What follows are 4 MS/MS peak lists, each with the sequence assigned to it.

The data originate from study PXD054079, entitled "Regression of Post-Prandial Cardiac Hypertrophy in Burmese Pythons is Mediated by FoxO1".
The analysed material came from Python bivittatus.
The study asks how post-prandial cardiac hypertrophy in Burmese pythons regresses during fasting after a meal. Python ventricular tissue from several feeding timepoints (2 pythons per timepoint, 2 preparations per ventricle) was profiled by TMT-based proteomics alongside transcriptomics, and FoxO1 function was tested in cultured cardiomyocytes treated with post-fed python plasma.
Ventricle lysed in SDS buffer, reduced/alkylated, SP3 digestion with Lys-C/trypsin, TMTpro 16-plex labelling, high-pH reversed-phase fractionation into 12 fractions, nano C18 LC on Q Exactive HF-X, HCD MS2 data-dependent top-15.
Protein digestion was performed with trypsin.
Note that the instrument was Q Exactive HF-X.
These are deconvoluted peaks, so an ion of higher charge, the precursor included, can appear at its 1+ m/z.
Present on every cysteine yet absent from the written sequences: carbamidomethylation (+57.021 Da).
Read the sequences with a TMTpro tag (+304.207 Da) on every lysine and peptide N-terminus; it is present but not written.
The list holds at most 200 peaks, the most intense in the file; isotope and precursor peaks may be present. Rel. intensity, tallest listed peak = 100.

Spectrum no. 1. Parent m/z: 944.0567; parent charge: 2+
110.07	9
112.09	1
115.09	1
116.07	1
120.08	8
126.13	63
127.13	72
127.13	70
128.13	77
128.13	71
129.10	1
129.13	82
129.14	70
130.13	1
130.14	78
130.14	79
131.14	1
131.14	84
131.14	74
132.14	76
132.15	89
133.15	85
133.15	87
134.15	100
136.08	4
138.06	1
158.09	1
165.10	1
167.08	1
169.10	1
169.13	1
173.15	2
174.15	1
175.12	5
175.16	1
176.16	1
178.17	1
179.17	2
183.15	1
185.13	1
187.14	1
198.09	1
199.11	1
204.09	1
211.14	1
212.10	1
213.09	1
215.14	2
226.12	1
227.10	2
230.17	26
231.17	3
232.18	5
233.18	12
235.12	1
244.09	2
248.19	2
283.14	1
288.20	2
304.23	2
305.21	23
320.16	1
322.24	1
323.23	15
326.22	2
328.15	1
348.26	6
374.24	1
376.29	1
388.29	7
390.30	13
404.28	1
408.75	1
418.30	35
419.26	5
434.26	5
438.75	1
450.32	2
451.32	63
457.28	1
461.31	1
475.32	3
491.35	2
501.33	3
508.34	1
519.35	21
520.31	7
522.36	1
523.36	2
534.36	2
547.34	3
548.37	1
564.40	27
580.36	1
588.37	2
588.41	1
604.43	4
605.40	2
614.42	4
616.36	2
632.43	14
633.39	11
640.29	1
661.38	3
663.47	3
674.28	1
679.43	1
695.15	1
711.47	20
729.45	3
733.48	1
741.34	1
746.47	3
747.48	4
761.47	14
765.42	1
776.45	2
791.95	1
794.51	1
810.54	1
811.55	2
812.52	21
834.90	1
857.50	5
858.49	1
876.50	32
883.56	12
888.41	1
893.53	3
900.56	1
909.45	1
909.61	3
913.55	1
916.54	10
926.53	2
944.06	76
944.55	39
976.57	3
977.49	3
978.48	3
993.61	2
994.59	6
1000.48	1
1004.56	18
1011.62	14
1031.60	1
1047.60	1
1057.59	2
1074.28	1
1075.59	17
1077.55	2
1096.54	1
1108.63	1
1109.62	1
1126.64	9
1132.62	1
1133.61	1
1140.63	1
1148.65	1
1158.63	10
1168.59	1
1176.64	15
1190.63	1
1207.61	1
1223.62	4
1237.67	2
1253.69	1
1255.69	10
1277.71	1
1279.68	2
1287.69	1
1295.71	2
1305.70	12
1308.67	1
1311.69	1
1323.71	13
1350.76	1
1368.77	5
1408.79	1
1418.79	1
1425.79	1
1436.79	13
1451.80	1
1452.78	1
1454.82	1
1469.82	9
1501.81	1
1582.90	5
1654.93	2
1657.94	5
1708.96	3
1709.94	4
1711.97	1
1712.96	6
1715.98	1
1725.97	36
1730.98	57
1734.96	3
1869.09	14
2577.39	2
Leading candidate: LTIEDQATFIK
Estimated probability: 99%
Precursor mass error: -1.1 ppm
Fragment matches: 120.08 is imm. F, 126.13 is reporter, 127.13 is reporter, 127.13 is reporter, 128.13 is reporter, 128.13 is reporter, 129.13 is reporter, 129.14 is reporter, 130.13 is reporter, 130.14 is reporter, 130.14 is reporter, 131.14 is reporter, 131.14 is reporter, 131.14 is reporter, 132.14 is reporter, 132.15 is reporter, 133.15 is reporter, 133.15 is reporter, 134.15 is reporter, 187.14 is int TI-CO, 215.14 is int TI, 244.09 is int DQ, 305.21 is whole tag, 320.16 is int ATF, 390.30 is a_1, 418.30 is b_1, 451.32 is y_1, 491.35 is a_2, 501.33 is b_2-H2O, 519.35 is b_2, 564.40 is y_2, 604.43 is a_3, 614.42 is b_3-H2O, 632.43 is b_3, 711.47 is y_3, 733.48 is a_4, 761.47 is b_4, 794.51 is y_4-H2O, 812.52 is y_4, 858.49 is b_5-H2O, 876.50 is b_5, 883.56 is y_5, 944.06 is prec^2+, 944.55 is prec^2+ iso1, 976.57 is a_6, 993.61 is y_6-H2O, 994.59 is y_6-NH3, 1004.56 is b_6, 1011.62 is y_6, 1047.60 is a_7, 1057.59 is b_7-H2O, 1075.59 is b_7, 1108.63 is y_7-H2O, 1109.62 is y_7-NH3, 1126.64 is y_7, 1148.65 is a_8, 1158.63 is b_8-H2O, 1176.64 is b_8, 1237.67 is y_8-H2O, 1255.69 is y_8, 1295.71 is a_9, 1305.70 is b_9-H2O, 1323.71 is b_9, 1350.76 is y_9-H2O, 1368.77 is y_9, 1408.79 is a_10, 1418.79 is b_10-H2O, 1436.79 is b_10, 1451.80 is y_10-H2O, 1452.78 is y_10-NH3, 1469.82 is y_10

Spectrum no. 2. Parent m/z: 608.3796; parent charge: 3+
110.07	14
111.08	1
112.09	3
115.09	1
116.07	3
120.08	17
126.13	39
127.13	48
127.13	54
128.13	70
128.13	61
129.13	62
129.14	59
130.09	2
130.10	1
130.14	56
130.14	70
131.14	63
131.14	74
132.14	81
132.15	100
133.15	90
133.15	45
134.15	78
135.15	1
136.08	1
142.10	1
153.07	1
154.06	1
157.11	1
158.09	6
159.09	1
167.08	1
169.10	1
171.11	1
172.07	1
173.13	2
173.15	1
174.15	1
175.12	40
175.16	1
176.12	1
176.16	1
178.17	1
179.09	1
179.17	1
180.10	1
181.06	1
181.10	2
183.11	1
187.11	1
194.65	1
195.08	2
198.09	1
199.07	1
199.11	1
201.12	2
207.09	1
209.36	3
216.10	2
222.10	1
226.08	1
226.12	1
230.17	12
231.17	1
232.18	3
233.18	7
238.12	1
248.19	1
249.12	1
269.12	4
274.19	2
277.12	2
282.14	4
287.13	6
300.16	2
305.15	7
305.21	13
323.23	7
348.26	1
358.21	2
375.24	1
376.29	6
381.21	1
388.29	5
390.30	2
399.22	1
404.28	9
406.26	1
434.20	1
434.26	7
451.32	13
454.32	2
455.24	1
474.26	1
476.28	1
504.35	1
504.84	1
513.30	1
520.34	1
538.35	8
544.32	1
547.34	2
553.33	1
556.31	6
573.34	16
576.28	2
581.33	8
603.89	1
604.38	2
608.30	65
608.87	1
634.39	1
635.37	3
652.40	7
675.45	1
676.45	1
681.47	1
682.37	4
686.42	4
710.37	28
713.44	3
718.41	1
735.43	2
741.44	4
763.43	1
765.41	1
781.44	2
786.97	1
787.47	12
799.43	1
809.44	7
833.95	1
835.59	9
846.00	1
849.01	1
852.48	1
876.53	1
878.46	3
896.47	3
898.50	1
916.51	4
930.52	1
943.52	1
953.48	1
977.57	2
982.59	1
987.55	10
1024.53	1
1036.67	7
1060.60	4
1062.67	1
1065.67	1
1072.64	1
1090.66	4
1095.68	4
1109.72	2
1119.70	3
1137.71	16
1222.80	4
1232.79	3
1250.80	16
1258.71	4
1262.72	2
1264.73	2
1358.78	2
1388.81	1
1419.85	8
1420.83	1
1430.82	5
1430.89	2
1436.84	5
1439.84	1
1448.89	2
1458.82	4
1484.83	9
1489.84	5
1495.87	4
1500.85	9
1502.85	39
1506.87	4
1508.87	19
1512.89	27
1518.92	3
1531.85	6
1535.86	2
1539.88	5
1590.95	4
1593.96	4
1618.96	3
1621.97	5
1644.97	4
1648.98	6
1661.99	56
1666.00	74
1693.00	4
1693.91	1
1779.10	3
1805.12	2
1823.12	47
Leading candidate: VKAETIPTTVR
Estimated probability: 99%
Precursor mass error: -0.2 ppm
Fragment matches: 112.09 is imm. R-NH3, 126.13 is reporter, 127.13 is reporter, 127.13 is reporter, 128.13 is reporter, 128.13 is reporter, 129.13 is reporter, 129.14 is reporter, 130.14 is reporter, 130.14 is reporter, 131.14 is reporter, 131.14 is reporter, 132.14 is reporter, 132.15 is reporter, 133.15 is reporter, 133.15 is reporter, 134.15 is reporter, 135.15 is reporter, 157.11 is y_1-H2O, 158.09 is y_1-NH3, 175.12 is y_1, 176.12 is y_1 iso1, 274.19 is y_2, 282.14 is int PTT-H2O, 300.16 is int PTT, 305.21 is whole tag, 358.21 is y_3-NH3, 375.24 is y_3, 376.29 is a_1, 399.22 is int PTTV, 404.28 is b_1, 454.32 is b_3^2+, 476.28 is y_4, 556.31 is y_5-NH3, 573.34 is y_5, 686.42 is y_6, 787.47 is y_7, 898.50 is y_8-H2O, 916.51 is y_8, 987.55 is y_9, 1036.67 is b_4, 1109.72 is a_5, 1119.70 is b_5-H2O, 1137.71 is b_5, 1222.80 is a_6, 1232.79 is b_6-H2O, 1250.80 is b_6, 1419.85 is y_10, 1430.89 is b_8-H2O, 1448.89 is b_8, 1823.12 is prec

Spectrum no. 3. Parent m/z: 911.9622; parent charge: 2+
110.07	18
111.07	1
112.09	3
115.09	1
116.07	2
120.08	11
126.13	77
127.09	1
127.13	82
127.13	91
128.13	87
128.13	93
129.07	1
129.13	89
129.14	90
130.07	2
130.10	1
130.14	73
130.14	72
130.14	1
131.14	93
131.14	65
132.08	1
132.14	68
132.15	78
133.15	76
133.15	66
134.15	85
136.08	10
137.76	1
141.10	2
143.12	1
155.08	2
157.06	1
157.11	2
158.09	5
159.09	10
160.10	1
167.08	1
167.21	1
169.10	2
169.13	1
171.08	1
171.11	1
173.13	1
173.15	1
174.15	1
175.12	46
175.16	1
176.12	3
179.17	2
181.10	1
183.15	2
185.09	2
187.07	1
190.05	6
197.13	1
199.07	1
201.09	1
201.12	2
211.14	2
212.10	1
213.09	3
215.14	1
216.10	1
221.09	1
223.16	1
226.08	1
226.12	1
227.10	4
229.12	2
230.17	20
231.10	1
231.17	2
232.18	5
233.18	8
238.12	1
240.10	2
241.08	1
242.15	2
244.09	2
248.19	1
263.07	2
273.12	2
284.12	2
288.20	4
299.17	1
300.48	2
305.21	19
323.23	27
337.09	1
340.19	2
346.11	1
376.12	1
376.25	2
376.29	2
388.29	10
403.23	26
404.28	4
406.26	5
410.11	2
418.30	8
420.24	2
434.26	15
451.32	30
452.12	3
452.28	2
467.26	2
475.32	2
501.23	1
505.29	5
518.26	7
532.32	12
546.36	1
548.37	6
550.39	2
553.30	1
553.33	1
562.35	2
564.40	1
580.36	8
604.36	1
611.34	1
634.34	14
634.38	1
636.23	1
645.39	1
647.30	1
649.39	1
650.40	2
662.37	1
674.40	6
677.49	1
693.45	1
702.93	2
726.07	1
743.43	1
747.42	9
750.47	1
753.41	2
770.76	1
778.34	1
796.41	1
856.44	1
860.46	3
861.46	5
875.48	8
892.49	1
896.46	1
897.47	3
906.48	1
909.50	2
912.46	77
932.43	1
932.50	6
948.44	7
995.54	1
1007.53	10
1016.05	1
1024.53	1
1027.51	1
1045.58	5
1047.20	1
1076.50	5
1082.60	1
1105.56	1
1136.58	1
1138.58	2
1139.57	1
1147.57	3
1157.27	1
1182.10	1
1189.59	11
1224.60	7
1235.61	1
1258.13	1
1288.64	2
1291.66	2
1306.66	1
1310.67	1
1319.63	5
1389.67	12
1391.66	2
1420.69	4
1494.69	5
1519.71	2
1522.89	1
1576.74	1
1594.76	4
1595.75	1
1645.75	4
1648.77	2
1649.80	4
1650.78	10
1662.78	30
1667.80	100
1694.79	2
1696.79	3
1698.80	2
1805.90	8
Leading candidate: EAEIQGLMEDLDR
Estimated probability: 99%
Precursor mass error: -0.3 ppm
Fragment matches: 112.09 is imm. R-NH3, 126.13 is reporter, 127.13 is reporter, 127.13 is reporter, 128.13 is reporter, 128.13 is reporter, 129.13 is reporter, 129.14 is reporter, 130.14 is reporter, 130.14 is reporter, 130.14 is reporter, 131.14 is reporter, 131.14 is reporter, 132.14 is reporter, 132.15 is reporter, 133.15 is reporter, 133.15 is reporter, 134.15 is reporter, 157.11 is y_1-H2O, 158.09 is y_1-NH3, 175.12 is y_1, 176.12 is y_1 iso1, 273.12 is y_2-NH3, 299.17 is int IQG, 305.21 is whole tag, 376.12 is int MED, 403.23 is y_3, 406.26 is a_1, 434.26 is b_1, 501.23 is y_4-NH3, 505.29 is b_2, 518.26 is y_4, 634.34 is b_3, 647.30 is y_5, 747.42 is b_4, 778.34 is y_6, 875.48 is b_5, 932.50 is b_6, 948.44 is y_8, 1045.58 is b_7, 1076.50 is y_9, 1189.59 is y_10, 1288.64 is b_9-NH3, 1389.67 is y_12, 1420.69 is b_10

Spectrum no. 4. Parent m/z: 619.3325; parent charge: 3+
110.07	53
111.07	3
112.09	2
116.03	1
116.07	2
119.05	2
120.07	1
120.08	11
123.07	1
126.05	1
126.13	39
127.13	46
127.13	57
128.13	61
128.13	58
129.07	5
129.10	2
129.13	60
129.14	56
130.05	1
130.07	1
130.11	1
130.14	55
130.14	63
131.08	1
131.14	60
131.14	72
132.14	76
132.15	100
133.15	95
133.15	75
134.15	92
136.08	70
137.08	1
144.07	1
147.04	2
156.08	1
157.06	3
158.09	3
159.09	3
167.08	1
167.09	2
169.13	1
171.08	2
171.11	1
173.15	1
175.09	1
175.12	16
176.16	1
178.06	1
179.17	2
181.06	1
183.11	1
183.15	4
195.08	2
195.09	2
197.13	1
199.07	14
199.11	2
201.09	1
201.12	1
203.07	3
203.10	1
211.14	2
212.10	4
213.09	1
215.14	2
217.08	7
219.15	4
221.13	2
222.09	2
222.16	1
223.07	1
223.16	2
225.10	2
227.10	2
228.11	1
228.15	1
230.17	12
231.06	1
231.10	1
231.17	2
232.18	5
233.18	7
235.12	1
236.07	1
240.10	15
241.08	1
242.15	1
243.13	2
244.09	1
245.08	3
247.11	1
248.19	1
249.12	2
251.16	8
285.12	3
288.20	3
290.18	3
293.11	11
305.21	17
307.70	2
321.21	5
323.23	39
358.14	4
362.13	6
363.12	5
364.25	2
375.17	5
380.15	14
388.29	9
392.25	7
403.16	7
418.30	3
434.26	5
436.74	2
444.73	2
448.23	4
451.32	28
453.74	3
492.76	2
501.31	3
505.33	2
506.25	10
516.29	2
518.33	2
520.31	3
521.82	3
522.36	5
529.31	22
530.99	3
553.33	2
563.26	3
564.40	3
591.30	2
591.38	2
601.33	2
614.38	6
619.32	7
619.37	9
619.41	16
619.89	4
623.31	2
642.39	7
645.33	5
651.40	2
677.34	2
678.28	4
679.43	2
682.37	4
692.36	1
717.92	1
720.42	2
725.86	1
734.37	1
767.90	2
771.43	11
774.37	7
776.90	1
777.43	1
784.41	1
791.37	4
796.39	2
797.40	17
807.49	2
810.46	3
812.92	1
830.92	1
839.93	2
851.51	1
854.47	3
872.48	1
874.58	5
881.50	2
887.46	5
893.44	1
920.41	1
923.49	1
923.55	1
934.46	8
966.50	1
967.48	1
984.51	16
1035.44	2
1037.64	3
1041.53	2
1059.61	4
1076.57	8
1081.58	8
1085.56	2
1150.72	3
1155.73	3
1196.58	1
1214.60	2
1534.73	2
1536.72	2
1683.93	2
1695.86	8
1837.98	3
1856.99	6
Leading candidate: SHLETPLEENINR
Estimated probability: 99%
Precursor mass error: -0.2 ppm
Fragment matches: 110.07 is imm. H, 111.07 is imm. H iso1, 112.09 is imm. R-NH3, 126.13 is reporter, 127.13 is reporter, 127.13 is reporter, 128.13 is reporter, 128.13 is reporter, 129.13 is reporter, 129.14 is reporter, 130.14 is reporter, 130.14 is reporter, 131.14 is reporter, 131.14 is reporter, 132.14 is reporter, 132.15 is reporter, 133.15 is reporter, 133.15 is reporter, 134.15 is reporter, 158.09 is y_1-NH3, 175.12 is y_1, 305.21 is whole tag, 364.25 is a_1, 392.25 is b_1, 436.74 is b_5^2+, 492.76 is y_8^2+, 501.31 is a_2, 516.29 is y_4, 529.31 is b_2, 642.39 is b_3, 645.33 is y_5, 771.43 is b_4, 774.37 is y_6, 784.41 is b_11^2+, 854.47 is b_5-H2O, 872.48 is b_5, 887.46 is y_7, 966.50 is y_8-H2O, 967.48 is y_8-NH3, 984.51 is y_8, 1085.56 is y_9, 1196.58 is y_10-H2O, 1214.60 is y_10